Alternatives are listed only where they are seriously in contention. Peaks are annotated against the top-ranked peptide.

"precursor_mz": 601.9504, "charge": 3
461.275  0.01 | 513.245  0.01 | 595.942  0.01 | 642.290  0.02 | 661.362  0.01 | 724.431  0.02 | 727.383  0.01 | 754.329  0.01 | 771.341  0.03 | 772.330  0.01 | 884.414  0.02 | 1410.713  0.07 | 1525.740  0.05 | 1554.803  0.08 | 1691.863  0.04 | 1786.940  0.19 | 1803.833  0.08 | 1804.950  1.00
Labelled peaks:
- 595.942: precursor-H2O+++
- 661.362: y4
- 1410.713: y11
- 1525.740: y12
- 1803.833: precursor
Leading candidate: DYDPMHGDVIK[hydroxyisobutyryl]HYK 0.30; or DYDPMHGDVIKHYK[hydroxyisobutyryl] 0.05; or anything else 0.65
Observed mass: 1802.829 Da

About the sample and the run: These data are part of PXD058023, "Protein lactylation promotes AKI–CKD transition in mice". Organism(s): Mus musculus. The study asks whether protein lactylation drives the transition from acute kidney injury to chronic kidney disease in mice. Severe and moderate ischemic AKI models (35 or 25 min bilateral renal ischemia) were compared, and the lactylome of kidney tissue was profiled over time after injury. Sample details: material: kidney. The peptides result from digestion with trypsin. Instrument | timsTOF Pro. Multiply charged fragments may be listed at their singly charged m/z, since the data were charge-deconvoluted.